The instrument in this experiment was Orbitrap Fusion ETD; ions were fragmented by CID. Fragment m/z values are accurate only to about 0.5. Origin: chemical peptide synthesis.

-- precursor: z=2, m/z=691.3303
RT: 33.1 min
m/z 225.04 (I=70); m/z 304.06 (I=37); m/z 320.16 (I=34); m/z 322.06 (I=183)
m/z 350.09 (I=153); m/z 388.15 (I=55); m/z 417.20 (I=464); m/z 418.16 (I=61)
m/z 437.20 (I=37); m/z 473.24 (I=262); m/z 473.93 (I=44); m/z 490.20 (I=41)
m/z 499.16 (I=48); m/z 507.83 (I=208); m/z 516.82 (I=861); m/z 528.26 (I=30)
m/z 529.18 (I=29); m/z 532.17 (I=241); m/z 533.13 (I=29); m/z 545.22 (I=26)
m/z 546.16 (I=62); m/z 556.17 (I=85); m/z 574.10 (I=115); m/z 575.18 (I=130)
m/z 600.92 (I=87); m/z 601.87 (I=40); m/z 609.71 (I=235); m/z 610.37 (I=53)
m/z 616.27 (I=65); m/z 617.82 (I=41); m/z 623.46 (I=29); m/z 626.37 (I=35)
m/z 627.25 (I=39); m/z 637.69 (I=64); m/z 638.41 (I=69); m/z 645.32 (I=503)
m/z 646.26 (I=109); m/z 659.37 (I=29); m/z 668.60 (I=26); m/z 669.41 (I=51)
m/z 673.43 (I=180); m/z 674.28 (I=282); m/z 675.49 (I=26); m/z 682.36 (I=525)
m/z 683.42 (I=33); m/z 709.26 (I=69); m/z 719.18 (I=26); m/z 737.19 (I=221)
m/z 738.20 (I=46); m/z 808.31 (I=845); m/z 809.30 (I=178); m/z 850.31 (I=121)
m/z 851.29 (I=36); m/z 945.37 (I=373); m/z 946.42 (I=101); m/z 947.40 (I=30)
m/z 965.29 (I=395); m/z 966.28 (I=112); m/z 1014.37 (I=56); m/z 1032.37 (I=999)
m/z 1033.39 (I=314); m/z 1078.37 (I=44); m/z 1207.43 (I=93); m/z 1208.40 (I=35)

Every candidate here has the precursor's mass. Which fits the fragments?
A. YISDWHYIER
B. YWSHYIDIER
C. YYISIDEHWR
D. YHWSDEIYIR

B
Matched b and y ions stand at 6 for A, 18 for B, 4 for C and 4 for D.

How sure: secure
Matched peaks: 304.06 -> y2, 417.20 -> y3, 532.17 -> y4, 645.32 -> y5, 808.31 -> y6, 945.37 -> y7, 473.24 -> y7^2, 1032.37 -> y8, 516.82 -> y8^2, 609.71 -> y9^2, 350.09 -> b2, 437.20 -> b3, 574.10 -> b4, 737.19 -> b5, 850.31 -> b6, 965.29 -> b7, 1078.37 -> b8, 1207.43 -> b9, 627.25 -> y5-H2O, 1014.37 -> y8-H2O, 507.83 -> y8-H2O^2, 600.92 -> y9-H2O^2, 556.17 -> b4-H2O, 719.18 -> b5-H2O, 322.06 -> a2, 546.16 -> a4, 709.26 -> a5, 682.36 -> p-H2O^2, 418.16 -> y3 isotope, 533.13 -> y4 isotope, 646.26 -> y5 isotope, 738.20 -> b5 isotope, 809.30 -> y6 isotope, 851.29 -> b6 isotope, 946.42 -> y7 isotope, 966.28 -> b7 isotope, 1033.39 -> y8 isotope, 1208.40 -> b9 isotope